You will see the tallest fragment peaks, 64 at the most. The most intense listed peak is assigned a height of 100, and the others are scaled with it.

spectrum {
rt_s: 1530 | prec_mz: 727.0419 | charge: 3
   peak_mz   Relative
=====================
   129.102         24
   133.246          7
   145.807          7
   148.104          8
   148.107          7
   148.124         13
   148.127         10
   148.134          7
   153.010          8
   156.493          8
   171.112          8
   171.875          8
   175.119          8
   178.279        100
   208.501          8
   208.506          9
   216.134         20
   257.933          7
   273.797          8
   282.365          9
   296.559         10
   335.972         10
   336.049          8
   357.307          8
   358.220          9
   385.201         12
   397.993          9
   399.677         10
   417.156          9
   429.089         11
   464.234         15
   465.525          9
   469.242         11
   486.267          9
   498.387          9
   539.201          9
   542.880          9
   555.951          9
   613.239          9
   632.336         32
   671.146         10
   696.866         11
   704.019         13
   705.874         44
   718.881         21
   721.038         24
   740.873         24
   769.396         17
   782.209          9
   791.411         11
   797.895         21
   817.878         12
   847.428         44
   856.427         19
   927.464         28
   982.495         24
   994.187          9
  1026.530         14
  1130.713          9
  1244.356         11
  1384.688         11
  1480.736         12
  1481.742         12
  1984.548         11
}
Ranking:
#1 SKGNVVNPDEIVASHGADTLR, 0.99
Error: +0.4 ppm | Explained intensity: 39% | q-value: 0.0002 | Precursor neutral mass: 2178.104 Da | Order taken from the database: S1-K2, G3-V5, P8-I11, G16-L20
Labelled peaks:
ion	m/z
y(16)++	847.428
y(6)+	632.336
y(9)+	927.464
precursor-H2O+++	721.038
y(19)++	982.495
y(14)++	740.873
y(15)++	797.895
b(2)+	216.134
y(8)+	856.427
y(7)+	769.396
y(9)++	464.234
y(10)+	1026.530
y(14)+ isotope	1481.742
y(14)+	1480.736
y(7)++	385.201
b(5)-NH3+	469.242
b(14)-H2O++	696.866
b(5)+	486.267
int VA	171.112
y(1)+	175.119

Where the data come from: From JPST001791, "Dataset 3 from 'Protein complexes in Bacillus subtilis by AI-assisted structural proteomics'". Origin (species): Bacillus subtilis subsp. subtilis str. 168. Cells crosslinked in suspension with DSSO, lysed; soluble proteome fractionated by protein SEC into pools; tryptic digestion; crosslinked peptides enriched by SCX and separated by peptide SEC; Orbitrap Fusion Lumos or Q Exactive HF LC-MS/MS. Recorded for this sample: strain: 168; material: cells, soluble proteome; treatment: in-cell crosslinking with DSSO; extract: crosslinked peptides enriched by cation exchange and size exclusion chromatography. The sample was digested using trypsin. The data come from Orbitrap Fusion Lumos.